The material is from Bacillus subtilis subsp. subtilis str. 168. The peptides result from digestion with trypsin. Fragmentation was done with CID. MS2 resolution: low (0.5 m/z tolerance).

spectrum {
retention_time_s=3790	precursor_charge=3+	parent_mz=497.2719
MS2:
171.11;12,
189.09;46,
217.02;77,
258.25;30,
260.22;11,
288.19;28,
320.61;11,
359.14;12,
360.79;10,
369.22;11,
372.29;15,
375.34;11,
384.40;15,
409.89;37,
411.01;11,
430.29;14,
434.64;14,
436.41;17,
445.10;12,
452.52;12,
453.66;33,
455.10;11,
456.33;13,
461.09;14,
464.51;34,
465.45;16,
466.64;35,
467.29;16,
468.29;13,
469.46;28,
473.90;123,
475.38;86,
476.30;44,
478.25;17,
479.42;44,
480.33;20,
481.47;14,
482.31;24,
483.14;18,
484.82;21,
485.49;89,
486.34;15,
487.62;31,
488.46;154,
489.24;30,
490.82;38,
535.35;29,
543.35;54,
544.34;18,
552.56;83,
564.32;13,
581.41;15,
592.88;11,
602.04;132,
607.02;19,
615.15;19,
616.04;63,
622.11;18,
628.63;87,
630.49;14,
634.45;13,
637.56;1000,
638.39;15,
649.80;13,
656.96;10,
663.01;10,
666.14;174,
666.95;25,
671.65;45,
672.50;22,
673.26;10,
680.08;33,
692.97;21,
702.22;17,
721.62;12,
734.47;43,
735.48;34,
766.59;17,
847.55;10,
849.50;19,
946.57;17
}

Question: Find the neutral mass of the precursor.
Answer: 1488.794 Da, from (m/z − 1.00728) × 3.

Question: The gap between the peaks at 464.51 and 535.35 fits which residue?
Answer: A gap of 70.84 fits alanine (A), residue mass 71.04.

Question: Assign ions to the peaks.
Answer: 464.51 -> y4; 535.35 -> y5 +A; 409.89 -> y8 2+ +PSV; 552.56 -> y10 2+ +RE; 602.04 -> y11 2+ +V; 637.56 -> y12 2+ +A; 217.02 -> b2 +SE; 288.19 -> b3 +A; 543.35 -> b5 +VR; 616.04 -> b12 2+; 628.63 -> y12-H2O 2+; 189.09 -> a2; 544.34 -> b5 isotope

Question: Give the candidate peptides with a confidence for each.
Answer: SEAVREPSVAFGIK 99%